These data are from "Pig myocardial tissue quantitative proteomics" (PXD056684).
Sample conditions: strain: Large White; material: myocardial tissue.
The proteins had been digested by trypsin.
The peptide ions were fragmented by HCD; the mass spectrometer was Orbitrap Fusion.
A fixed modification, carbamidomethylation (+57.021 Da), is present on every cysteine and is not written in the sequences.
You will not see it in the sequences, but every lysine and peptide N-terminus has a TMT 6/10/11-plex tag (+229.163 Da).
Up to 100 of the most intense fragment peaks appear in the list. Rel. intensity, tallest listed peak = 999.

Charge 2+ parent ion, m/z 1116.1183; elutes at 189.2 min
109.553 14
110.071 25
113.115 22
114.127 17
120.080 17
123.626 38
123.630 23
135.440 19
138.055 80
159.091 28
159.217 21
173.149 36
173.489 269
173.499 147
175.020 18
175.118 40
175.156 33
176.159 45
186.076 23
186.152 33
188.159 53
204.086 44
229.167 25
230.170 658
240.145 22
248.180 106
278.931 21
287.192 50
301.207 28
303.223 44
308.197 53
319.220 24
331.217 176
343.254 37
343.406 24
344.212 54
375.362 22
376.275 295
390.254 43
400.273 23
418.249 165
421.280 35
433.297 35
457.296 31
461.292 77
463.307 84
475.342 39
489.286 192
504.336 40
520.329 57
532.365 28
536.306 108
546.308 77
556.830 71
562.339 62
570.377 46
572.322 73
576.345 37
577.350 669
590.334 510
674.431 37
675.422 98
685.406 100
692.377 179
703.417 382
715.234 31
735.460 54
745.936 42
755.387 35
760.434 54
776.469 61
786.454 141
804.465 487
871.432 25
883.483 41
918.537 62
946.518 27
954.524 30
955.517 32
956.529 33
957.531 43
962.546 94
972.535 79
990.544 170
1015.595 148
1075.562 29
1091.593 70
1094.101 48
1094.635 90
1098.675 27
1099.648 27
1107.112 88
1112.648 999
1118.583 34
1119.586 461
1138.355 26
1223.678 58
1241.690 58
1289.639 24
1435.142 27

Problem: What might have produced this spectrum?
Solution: TSATLTWEPPLLDGGSK (very strong)

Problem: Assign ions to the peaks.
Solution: 159.091: W immonium; 230.170: intact tag; 303.223: a1; 308.197: int(PPL); 331.217: b1; 376.275: y1; 390.254: a2; 418.249: b2; 421.280: int(PPLL); 461.292: a3; 463.307: y2; 489.286: b3; 520.329: y3; 536.306: int(PPLLD); 556.830: y9^2; 562.339: a4; 572.322: b4-18; 577.350: y4; 590.334: b4; 675.422: a5; 685.406: b5-18; 692.377: y5; 703.417: b5; 776.469: a6; 786.454: b6-18; 804.465: b6; 918.537: y7; 962.546: a7; 972.535: b7-18; 990.544: b7; 1015.595: y8; 1091.593: a8; 1094.635: y9-18; 1107.112: parent-18^2; 1112.648: y9; 1119.586: b8; 1223.678: y10-18; 1241.690: y10

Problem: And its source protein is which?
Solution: Titin (A0A480SN35), residues 16741 to 16757; it is shared, with other genes numbering 19.